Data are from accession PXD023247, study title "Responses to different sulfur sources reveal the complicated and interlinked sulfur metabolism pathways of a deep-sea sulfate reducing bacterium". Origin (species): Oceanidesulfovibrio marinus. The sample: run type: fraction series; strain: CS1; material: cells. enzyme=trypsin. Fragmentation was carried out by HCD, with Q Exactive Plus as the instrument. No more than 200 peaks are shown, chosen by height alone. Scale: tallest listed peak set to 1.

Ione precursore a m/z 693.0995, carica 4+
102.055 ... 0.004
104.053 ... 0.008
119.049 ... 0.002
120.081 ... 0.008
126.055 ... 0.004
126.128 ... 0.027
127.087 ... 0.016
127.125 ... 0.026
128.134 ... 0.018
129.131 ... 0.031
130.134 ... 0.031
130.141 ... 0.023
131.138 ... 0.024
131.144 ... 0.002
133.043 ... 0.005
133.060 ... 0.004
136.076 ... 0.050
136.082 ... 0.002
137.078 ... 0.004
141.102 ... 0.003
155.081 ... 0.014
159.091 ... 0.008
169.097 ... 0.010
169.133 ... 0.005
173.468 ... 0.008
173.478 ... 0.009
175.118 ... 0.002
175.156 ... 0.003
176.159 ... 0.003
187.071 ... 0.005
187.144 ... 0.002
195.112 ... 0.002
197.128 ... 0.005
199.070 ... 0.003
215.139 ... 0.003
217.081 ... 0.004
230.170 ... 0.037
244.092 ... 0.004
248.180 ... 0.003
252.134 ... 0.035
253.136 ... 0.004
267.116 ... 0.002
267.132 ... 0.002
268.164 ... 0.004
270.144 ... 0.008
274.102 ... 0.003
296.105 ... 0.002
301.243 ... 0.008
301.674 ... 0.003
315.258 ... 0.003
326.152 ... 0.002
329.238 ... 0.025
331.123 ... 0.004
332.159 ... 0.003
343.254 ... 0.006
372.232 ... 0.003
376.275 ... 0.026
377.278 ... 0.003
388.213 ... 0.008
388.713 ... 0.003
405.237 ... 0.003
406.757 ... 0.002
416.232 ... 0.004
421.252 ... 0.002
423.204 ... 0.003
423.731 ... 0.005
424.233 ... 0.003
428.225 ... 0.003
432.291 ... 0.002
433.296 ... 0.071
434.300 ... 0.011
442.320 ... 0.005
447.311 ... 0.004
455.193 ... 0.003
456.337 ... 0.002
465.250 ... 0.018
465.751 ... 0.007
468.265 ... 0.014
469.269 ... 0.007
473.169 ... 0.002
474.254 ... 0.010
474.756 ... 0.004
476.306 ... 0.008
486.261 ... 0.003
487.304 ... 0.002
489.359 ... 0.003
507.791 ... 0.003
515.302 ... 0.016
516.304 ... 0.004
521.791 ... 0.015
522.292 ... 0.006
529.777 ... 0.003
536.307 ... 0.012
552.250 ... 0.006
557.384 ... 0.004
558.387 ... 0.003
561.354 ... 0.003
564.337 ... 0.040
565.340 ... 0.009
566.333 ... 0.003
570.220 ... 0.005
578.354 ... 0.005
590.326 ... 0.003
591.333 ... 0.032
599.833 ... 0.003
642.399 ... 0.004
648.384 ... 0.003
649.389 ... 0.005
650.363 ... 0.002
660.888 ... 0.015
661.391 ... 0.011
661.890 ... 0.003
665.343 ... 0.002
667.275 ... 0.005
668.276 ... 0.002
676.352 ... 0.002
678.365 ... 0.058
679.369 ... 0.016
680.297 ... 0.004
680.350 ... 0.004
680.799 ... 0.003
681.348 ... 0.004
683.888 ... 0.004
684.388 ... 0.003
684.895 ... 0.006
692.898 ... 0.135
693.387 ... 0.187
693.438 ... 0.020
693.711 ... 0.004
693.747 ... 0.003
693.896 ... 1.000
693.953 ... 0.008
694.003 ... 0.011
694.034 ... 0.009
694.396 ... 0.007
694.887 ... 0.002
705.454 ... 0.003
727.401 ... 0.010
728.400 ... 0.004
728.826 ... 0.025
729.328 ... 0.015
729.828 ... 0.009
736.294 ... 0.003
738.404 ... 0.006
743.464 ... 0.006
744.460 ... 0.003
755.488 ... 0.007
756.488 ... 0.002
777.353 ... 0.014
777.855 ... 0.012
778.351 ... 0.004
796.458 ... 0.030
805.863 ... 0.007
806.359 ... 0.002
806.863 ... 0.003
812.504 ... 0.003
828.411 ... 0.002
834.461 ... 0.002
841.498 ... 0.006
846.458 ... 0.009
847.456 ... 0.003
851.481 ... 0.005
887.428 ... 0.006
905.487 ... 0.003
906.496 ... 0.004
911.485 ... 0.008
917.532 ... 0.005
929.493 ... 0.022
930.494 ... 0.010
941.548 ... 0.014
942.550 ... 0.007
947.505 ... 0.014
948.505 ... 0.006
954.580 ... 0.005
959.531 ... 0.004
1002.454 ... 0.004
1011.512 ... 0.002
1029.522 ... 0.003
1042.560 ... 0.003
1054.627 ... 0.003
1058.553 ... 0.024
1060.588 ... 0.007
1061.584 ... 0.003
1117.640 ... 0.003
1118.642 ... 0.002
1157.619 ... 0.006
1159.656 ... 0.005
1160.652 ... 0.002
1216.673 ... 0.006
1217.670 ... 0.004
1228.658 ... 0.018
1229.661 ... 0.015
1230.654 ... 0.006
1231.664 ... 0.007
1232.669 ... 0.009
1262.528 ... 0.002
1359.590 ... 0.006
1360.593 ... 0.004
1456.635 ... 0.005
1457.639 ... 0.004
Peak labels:
y_2 433.296
b_4 678.365
immonium Y 136.076
y_3 564.337
intact tag 230.170
GPP internal 252.134
tag reporter 130.134
tag reporter 129.131
tag reporter 126.128
tag reporter 127.125
y_1 376.275
y_10²⁺ 728.826
tag reporter 131.138
tag reporter 130.141
b_7-H2O 929.493
tag reporter 128.134
b_4 13C 679.369
b_3 515.302
GP-CO internal 127.087
y_10²⁺ 13C 729.328
y_11²⁺ 777.353
GP internal 155.081
b_7 947.505
y_11²⁺ 13C 777.855
y_2 13C 434.300
b_7-H2O 13C 930.494
PA internal 169.097
y_4 727.401
y_3 13C 565.340
y_10²⁺ 13C2 729.828
b_6 846.458
immonium M 104.053
PAT internal 270.144
y_12²⁺ 805.863
b_8 1060.588
PPPME internal 552.250
b_7 13C 948.505
b_10 1216.673
y_9 1359.590
y_5 887.428
PPPMED internal 667.275
immonium C(cam) 133.043
TL-H2O internal 197.128
b_9 1159.656
y_10 1456.635
PPMED internal 570.220
y_4 13C 728.400
y_6 1002.454
y_10 13C 1457.639
immonium E 102.055
GPP internal 13C 253.136
y_9²⁺ 680.297
b_10 13C 1217.670
b_2 416.232
b_3 13C 516.304
y_9 13C 1360.593
y_11²⁺ 13C2 778.351
immonium Y 13C 137.078
PPME internal 455.193
y_1 13C 377.278
y_9²⁺ 13C 680.799
PA-CO internal 141.102
TL internal 215.139
YPA internal 332.159
b_8 13C 1061.584
b_6 13C 847.456
y_12²⁺ 13C2 806.863
PPPM internal 423.204
PMED internal 473.169
b_9 13C 1160.652
PP internal 195.112
PPPMED internal 13C 668.276
y_12²⁺ 13C 806.359
PPM internal 326.152
tag reporter 131.144
y_8 1262.528
TL-CO internal 187.144
a_3 487.304
Matches:
- (+229.16)-DAVYPATLVGPPPMEDC(+57.02)YMGK(+229.16), 0.99
Molecular formula: C118[13C]8H195N25[15N]2O36S3; Share of listed intensity explained: 31%; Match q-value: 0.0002; Measured neutral mass: 2768.369 Da
Looks chimeric with: (+229.16)-VFDFIC(+57.02)K(+229.16)/2 at m/z 693.90, with b_2 476.306, y_2 536.307, b_3 591.333, y_3 649.389, b_4 738.404, y_4 796.458, b_5 851.481, y_5 911.485, b_6 1011.512, y_6 1058.553